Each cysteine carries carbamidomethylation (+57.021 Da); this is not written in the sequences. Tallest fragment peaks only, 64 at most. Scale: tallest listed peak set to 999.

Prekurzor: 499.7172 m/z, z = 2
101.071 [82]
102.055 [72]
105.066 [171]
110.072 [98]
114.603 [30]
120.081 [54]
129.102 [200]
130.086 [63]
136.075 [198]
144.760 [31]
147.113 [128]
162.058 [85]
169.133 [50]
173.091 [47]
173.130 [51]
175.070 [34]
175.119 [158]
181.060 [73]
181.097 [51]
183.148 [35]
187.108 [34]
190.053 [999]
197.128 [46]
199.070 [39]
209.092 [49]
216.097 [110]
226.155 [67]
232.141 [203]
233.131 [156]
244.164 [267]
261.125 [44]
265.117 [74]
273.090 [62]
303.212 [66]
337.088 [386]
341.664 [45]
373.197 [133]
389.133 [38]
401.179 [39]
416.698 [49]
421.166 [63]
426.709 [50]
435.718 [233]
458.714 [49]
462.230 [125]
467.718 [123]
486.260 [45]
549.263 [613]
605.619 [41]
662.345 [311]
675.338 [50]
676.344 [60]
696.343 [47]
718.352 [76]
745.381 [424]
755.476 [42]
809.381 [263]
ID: (ac)-M(ox)M(ox)LSTEGR (confidence 99%)
Monoisotopic mass: 997.4209 Da; Share of listed intensity explained: 56%; Backbone bonds with an ion: 6 of 7; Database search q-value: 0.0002; Protein: Heterogeneous nuclear ribonucleoprotein H2 (Hnrnph2, P70333); Organism: Mus musculus; Stretches of unproven order: T5-E6
Fragment matches: {"190.053": "b1", "549.263": "y5", "745.381": "y7-64", "337.088": "b2", "662.345": "y6", "809.381": "y7", "232.141": "y2", "175.119": "y1", "233.131": "internal M(ox)L-28", "462.230": "y4", "467.718": "parent-64^2+", "162.058": "a1", "102.055": "imm(E)", "273.090": "b2-64", "261.125": "internal M(ox)L"}

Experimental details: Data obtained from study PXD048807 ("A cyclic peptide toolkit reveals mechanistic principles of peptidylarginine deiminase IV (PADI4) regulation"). Organism of origin: Mus musculus. The sample: strain: E14 mouse embryonic stem cells; material: cell lysate; genotype: stable expression of human PADI4; extract: cyclic peptide pull-down. The peptides result from digestion with trypsin. The measurements used Q Exactive as the mass spectrometer and HCD for fragmentation.